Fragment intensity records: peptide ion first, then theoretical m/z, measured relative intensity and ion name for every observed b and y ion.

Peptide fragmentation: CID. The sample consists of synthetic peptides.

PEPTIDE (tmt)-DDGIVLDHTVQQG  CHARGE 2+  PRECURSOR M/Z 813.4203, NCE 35
332.156 8 y3
345.197 24 b1
431.225 3 y4
460.224 100 b2
517.246 3 b3
532.273 8 y5
547.788 18 b8^2
598.311 33 b9^2
630.330 17 b4
641.325 3 y12^2
647.846 32 b10^2
669.331 23 y6
711.875 98 b11^2
729.398 24 b5
775.904 88 b12^2
784.358 26 y7
842.482 30 b6
897.442 11 y8
957.509 52 b7
996.511 8 y9
1094.568 21 b8
1166.616 59 y11
1195.616 15 b9
1281.643 12 y12
1294.684 35 b10
1422.743 2 b11

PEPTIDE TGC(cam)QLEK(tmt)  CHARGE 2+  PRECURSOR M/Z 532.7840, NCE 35
319.107 10 b3
373.734 2 y4^2
376.276 57 y1
447.166 16 b4
453.749 41 y5^2
482.260 3 y6^2
505.318 100 y2
560.250 30 b5
618.402 56 y3
689.292 16 b6
746.461 25 y4

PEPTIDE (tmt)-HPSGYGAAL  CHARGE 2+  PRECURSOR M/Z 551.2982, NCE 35
203.139 2 y2
367.229 11 b1
386.203 4 b5^2
414.714 34 b6^2
450.232 100 b7^2
464.282 1 b2
485.751 64 b8^2
494.261 2 y5
608.335 2 b4
735.367 6 y8
771.399 5 b5
828.420 3 b6
899.457 6 b7
970.494 2 b8

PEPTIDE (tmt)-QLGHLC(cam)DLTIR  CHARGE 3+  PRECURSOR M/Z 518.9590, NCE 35
175.119 5 y1
251.671 2 y4^2
288.203 1 y2
333.200 100 b4^2
358.229 5 b1
389.251 33 y3
445.742 23 y7^2
469.758 19 b6^2
471.313 10 b2
502.335 39 y4
514.271 4 y8^2
527.271 17 b7^2
528.334 43 b3
583.813 8 b8^2
599.324 3 y10^2
617.362 33 y5
634.337 8 b9^2
665.393 44 b4
690.879 3 b10^2
777.392 65 y6
778.477 27 b5
890.476 24 y7

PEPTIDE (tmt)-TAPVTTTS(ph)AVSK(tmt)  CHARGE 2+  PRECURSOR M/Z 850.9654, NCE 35
331.218 31 b1
376.276 51 y1
402.255 100 b2
463.308 68 y2
499.308 6 b3
562.376 33 y3
598.376 53 b4
601.815 8 y9^2
633.413 96 y4
650.342 9 y10^2
685.860 16 y11^2
699.424 35 b5
800.412 49 y5
901.459 21 y6
1002.507 19 y7
1068.518 2 b8
1103.555 32 y8
1139.555 8 b9
1202.623 30 y9
1238.623 28 b10
1299.676 71 y10
1325.655 13 b11
1370.713 12 y11